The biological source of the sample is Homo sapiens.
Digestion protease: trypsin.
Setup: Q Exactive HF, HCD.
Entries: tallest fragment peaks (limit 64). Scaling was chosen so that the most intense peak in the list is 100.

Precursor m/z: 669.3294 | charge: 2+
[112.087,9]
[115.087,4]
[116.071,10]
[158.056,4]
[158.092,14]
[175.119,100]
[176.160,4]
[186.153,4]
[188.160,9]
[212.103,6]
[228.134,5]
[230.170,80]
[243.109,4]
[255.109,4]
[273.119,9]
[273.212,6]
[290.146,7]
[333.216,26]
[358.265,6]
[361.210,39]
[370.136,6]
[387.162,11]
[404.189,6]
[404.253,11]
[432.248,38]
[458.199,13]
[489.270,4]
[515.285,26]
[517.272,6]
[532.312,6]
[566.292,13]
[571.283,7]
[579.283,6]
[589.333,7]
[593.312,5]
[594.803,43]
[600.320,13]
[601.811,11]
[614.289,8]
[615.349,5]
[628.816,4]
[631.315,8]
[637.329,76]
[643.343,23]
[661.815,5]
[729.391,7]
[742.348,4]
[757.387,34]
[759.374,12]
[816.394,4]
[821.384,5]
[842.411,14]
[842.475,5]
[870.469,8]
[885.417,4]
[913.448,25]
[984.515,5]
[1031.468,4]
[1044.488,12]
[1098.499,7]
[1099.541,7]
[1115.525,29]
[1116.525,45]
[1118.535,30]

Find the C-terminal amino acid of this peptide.
Arginine (R).

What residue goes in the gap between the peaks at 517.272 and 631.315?
Between the peaks lies a gap of 114.043, matching asparagine (N), for which the residue mass is 114.043.

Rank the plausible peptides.
[TMT6plex]-MAM[Oxidation]QNLNDR (confidence 0.99)

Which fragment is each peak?
m/z 112.087: R-NH3 immonium
m/z 158.092: y1-NH3
m/z 175.119: y1
m/z 230.170: intact tag
m/z 273.119: y2-NH3
m/z 290.146: y2
m/z 333.216: a1
m/z 361.210: b1
m/z 387.162: y3-NH3
m/z 404.189: y3
m/z 404.253: a2
m/z 432.248: b2
m/z 515.285: b3-CH4SO
m/z 517.272: y4
m/z 579.283: b3
m/z 614.289: y5-NH3
m/z 631.315: y5
m/z 637.329: precursor-CH4SO++
m/z 643.343: b4-CH4SO
m/z 742.348: y6-NH3
m/z 757.387: b5-CH4SO
m/z 759.374: y6
m/z 821.384: b5
m/z 842.411: y7-CH4SO
m/z 870.469: b6-CH4SO
m/z 913.448: y8-CH4SO
m/z 984.515: b7-CH4SO
m/z 1099.541: b8-CH4SO

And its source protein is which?
Keratin, type I cytoskeletal 20 (KRT20, P35900), residues 72 to 80.

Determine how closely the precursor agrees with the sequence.
The m/z calculates to 669.3288, so the error is +0.9 ppm.

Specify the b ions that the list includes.
b1, b2, b3 and b5.